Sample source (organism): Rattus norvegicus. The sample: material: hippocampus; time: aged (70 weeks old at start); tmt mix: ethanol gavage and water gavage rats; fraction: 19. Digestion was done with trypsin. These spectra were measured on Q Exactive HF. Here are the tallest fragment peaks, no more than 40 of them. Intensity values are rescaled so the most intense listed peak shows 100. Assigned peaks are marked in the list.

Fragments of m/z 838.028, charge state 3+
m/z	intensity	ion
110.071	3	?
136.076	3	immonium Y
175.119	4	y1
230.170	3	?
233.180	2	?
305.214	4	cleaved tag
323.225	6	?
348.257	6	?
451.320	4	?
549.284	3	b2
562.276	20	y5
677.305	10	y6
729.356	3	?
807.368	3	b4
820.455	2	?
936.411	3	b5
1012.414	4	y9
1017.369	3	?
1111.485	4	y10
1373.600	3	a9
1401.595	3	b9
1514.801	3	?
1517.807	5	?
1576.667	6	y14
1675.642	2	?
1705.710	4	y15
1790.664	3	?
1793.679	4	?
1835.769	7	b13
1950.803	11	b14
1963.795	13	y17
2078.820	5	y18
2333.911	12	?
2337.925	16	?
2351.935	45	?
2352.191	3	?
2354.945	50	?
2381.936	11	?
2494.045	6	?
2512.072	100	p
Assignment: (+304.21)-EDEEESLNEVGYDDIGGC(+57.02)R and a sodium ion in place of a proton (+21.982 Da), position not fixed by the fragments [90%]
From protein: Transitional endoplasmic reticulum ATPase (Vcp, P46462); Location: 192-210; Precursor neutral mass: 2511.062 Da